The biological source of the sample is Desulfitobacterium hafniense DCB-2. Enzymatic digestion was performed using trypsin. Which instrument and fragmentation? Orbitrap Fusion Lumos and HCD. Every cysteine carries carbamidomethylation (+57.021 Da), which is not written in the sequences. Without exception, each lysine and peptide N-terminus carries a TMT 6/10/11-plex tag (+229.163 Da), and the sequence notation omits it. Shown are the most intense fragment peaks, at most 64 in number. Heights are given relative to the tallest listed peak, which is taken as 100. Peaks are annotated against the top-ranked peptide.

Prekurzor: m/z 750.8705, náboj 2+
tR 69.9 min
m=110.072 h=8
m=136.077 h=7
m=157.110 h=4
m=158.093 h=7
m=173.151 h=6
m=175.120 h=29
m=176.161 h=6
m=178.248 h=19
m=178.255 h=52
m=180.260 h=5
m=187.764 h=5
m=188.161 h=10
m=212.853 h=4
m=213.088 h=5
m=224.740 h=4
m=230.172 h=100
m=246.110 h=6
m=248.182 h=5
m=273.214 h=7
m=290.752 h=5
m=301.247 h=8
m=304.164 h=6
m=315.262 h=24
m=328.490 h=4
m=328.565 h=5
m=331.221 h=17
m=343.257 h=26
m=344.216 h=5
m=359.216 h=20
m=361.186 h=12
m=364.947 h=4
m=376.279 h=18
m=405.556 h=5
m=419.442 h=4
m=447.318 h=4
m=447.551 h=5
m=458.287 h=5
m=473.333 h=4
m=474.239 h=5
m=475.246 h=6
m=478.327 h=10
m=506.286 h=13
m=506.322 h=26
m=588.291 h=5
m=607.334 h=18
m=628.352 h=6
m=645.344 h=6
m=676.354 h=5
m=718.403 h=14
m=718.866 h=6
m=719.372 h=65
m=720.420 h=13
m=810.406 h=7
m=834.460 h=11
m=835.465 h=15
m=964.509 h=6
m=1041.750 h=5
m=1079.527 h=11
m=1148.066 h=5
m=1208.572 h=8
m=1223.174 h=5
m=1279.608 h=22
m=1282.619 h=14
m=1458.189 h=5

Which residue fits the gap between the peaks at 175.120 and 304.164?
Gap of 129.044 observed, consistent with residue mass 129.043 for glutamate (E).

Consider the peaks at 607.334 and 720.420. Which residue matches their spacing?
The match is leucine or isoleucine (L/I): gap 113.086, residue mass 113.084.

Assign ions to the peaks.
y1 at 175.120, y2 at 304.164, b1 at 359.216, b2 at 506.286, b3 at 607.334, b4 at 720.420, b5 at 834.460, y1-H2O at 157.110, y1-NH3 at 158.093, a1 at 331.221, precursor-CH4SO^2 at 718.866, whole tag at 230.172

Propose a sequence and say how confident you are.
EFTINESM(+15.99)ER
Estimated confidence: 99%
Alternatives: -

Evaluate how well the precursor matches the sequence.
The m/z should be 750.8637 in theory, so the error is +9.0 ppm.